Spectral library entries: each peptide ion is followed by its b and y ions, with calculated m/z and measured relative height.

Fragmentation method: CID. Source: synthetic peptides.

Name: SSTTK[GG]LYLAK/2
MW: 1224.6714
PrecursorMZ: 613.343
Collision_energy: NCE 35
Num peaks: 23
175.071 2 b2+
218.150 16 y2+
276.119 2 b3+
304.194 2 y5++
331.234 28 y3+
366.698 1 b6++
377.167 9 b4+
425.263 7 y6++
475.787 26 y7++
494.297 57 y4+
504.772 5 b8++
526.311 100 y8++
540.290 4 b9++
569.827 16 y9++
607.381 25 y5+
619.305 5 b5+
732.389 34 b6+
849.519 39 y6+
895.452 27 b7+
950.567 29 y7+
1008.536 30 b8+
1051.615 10 y8+
1079.573 30 b9+

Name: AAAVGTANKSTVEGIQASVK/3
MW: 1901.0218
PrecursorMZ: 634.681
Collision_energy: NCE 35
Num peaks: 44
214.119 12 b3+
246.181 4 y2+
313.187 19 b4+
323.200 2 y6++
333.213 7 y3+
351.711 1 y7++
370.208 6 b5+
392.719 2 b9++
404.250 13 y4+
416.232 6 y8++
436.235 1 b10++
465.766 9 y9++
471.256 10 b6+
486.759 5 b11++
516.290 5 y10++
532.309 15 y5+
536.293 23 b12++
542.293 13 b7+
559.806 17 y11++
600.815 24 b13++
623.854 5 y12++
645.393 10 y6+
656.336 3 b8+
680.875 21 y13++
685.867 10 b15++
702.414 50 y7+
716.394 17 y14++
749.897 8 b16++
766.918 30 y15++
784.431 14 b9+
785.415 15 b17++
795.428 100 y16++
828.931 9 b18++
831.457 67 y8+
844.963 55 y17++
871.463 18 b10+
878.465 5 b19++
880.481 31 y18++
916.000 7 y19++
930.525 7 y9+
972.511 6 b11+
1031.573 1 y10+
1071.579 4 b12+
1118.605 2 y11+

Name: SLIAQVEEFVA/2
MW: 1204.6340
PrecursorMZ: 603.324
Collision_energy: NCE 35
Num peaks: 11
336.192 5 y3+
385.245 5 b4+
465.234 11 y4+
513.303 21 b5+
594.277 100 y5+
612.372 16 b6+
693.345 26 y6+
741.414 16 b7+
821.404 5 y7+
870.457 16 b8+
1017.525 68 b9+

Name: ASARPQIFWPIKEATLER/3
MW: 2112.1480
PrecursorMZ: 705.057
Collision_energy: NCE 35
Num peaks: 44
230.114 2 b3+
242.137 2 b5++
259.650 2 y4++
295.169 4 y5++
304.162 1 y2+
306.167 2 b6++
359.690 4 y6++
362.709 3 b7++
386.215 7 b4+
417.246 4 y3+
423.738 9 y7++
436.243 9 b8++
480.280 5 y8++
483.267 2 b5+
518.293 10 y4+
528.806 82 y9++
577.809 24 b10++
589.330 34 y5+
611.326 10 b6+
621.846 29 y10++
634.351 3 b11++
695.380 100 y11++
698.398 29 b12++
718.373 54 y6+
724.410 21 b7+
751.922 6 y12++
762.920 18 b13++
798.438 7 b14++
815.951 6 y13++
846.468 49 y7+
848.962 7 b15++
864.478 22 y14++
871.478 62 b8+
905.504 4 b16++
942.528 5 y15++
959.552 21 y8+
970.025 13 b17++
978.047 4 y16++
1021.563 3 y17++
1056.605 77 y9+
1057.558 100 b9+
1154.611 1 b10+
1242.684 5 y10+
1267.695 14 b11+

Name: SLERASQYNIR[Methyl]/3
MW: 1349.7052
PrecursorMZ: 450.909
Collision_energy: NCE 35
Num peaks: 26
189.135 3 y1+
201.123 16 b2+
208.634 2 y3++
243.637 1 b4++
279.156 2 b5++
290.166 4 y4++
302.219 5 y2+
322.672 2 b6++
330.166 3 b3+
354.195 3 y5++
386.701 9 b7++
397.711 3 y6++
416.262 15 y3+
433.230 13 y7++
468.233 4 b8++
486.267 2 b4+
511.281 5 y8++
525.254 3 b9++
557.304 3 b5+
575.802 100 y9++
579.325 23 y4+
581.796 2 b10++
632.344 8 y10++
644.336 3 b6+
707.383 2 y5+
772.395 5 b7+

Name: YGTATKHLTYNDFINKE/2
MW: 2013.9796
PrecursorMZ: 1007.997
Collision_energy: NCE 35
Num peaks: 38
322.140 2 b3+
390.198 15 y3+
393.177 2 b4+
487.259 2 b9++
494.225 6 b5+
503.282 11 y4+
521.746 1 y8++
572.269 2 y9++
622.320 13 b6+
650.351 48 y5+
683.325 5 b12++
697.341 4 y11++
756.859 10 b13++
759.378 3 b7+
761.388 4 y12++
765.378 12 y6+
811.912 6 y13++
813.402 19 b14++
847.431 11 y14++
870.423 41 b15++
872.462 48 b8+
879.421 19 y7+
897.955 7 y15++
926.465 24 y16++
934.471 100 b16++
973.510 26 b9+
1042.484 20 y8+
1136.573 24 b10+
1143.532 48 y9+
1250.616 15 b11+
1256.616 34 y10+
1365.643 72 b12+
1393.675 84 y11+
1512.712 24 b13+
1521.770 10 y12+
1622.817 5 y13+
1625.796 55 b14+
1739.839 12 b15+

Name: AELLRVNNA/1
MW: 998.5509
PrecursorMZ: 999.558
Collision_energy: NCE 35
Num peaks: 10
314.171 4 b3+
427.255 3 b4+
573.310 1 y5+
583.356 17 b5+
682.425 6 b6+
686.394 3 y6+
796.468 8 b7+
799.478 100 y7+
910.510 30 b8+
928.521 59 y8+

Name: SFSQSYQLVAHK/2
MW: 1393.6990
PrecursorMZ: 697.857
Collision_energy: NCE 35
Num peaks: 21
235.108 8 b2+
284.172 7 y2+
322.140 5 b3+
355.209 24 y3+
450.198 3 b4+
454.277 23 y4+
473.261 3 y8++
537.230 19 b5+
567.361 20 y5+
580.807 100 y10++
624.804 2 b11++
654.341 11 y11++
828.352 4 b7+
858.483 37 y7+
941.436 8 b8+
945.515 76 y8+
1040.505 17 b9+
1073.574 13 y9+
1111.542 7 b10+
1160.606 23 y10+
1248.601 14 b11+

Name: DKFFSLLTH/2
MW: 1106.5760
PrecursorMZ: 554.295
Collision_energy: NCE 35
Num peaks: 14
244.129 16 b2+
257.124 11 y2+
370.208 11 y3+
391.198 26 b3+
476.761 5 b8++
483.293 16 y4+
496.782 63 y8++
538.266 26 b4+
570.325 26 y5+
717.393 79 y6+
738.382 16 b6+
851.466 16 b7+
864.461 100 y7+
952.514 21 b8+

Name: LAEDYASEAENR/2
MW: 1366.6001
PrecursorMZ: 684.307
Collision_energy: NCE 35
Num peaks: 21
289.162 17 y2+
314.171 5 b3+
418.204 21 y3+
429.198 15 b4+
470.212 1 y8++
489.242 46 y4+
592.261 47 b5+
618.284 33 y5+
627.765 5 y11++
663.298 47 b6+
705.316 100 y6+
750.330 12 b7+
776.353 83 y7+
879.373 22 b8+
939.417 34 y8+
950.410 17 b9+
1054.444 30 y9+
1079.453 16 b10+
1183.486 22 y10+
1193.496 5 b11+
1254.523 2 y11+

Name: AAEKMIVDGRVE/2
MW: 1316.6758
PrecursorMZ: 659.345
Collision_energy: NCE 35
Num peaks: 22
247.129 1 y2+
272.124 2 b3+
400.219 6 b4+
403.230 2 y3+
460.251 42 y4+
523.787 12 y9++
531.260 19 b5+
536.284 22 b10++
575.278 19 y5+
585.819 100 b11++
588.308 8 y10++
623.827 6 y11++
644.344 15 b6+
674.347 27 y6+
743.412 11 b7+
787.431 41 y7+
858.439 24 b8+
915.460 2 b9+
918.471 41 y8+
1046.566 3 y9+
1071.562 2 b10+
1170.630 7 b11+

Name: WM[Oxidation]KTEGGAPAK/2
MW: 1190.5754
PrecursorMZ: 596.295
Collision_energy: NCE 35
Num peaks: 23
218.150 1 y2+
250.645 4 y6++
315.203 26 y3+
334.122 24 b2+
375.168 3 b6++
386.240 3 y4+
429.738 17 y9++
443.261 6 y5+
462.217 11 b3+
500.283 31 y6+
503.255 26 y10++
523.242 6 b10++
563.265 43 b4+
629.325 19 y7+
692.307 9 b5+
730.373 71 y8+
749.329 3 b6+
806.350 3 b7+
858.468 100 y9+
877.387 21 b8+
974.440 1 b9+
1005.503 4 y10+
1045.477 11 b10+

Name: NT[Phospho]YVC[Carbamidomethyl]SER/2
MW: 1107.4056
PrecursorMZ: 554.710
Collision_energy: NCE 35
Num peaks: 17
175.119 12 y1+
276.116 1 y4++
296.064 14 b2+
304.162 7 y2+
325.650 1 y5++
391.194 38 y3+
407.182 13 y6++
459.128 46 b3+
497.689 62 y7++
551.224 6 y4+
558.196 1 b4+
650.293 100 y5+
718.227 9 b5+
805.259 2 b6+
813.356 44 y6+
934.301 4 b7+
994.370 1 y7+

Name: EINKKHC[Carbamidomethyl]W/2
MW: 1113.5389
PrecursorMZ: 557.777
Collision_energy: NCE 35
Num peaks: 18
205.097 2 y1+
243.134 19 b2+
315.644 2 y4++
357.177 5 b3+
365.128 76 y2+
379.692 2 y5++
436.713 92 y6++
455.732 84 b7++
485.272 76 b4+
493.255 56 y7++
502.187 100 y3+
613.367 49 b5+
630.282 30 y4+
750.426 5 b6+
758.377 21 y5+
872.420 26 y6+
910.456 5 b7+
985.504 2 y7+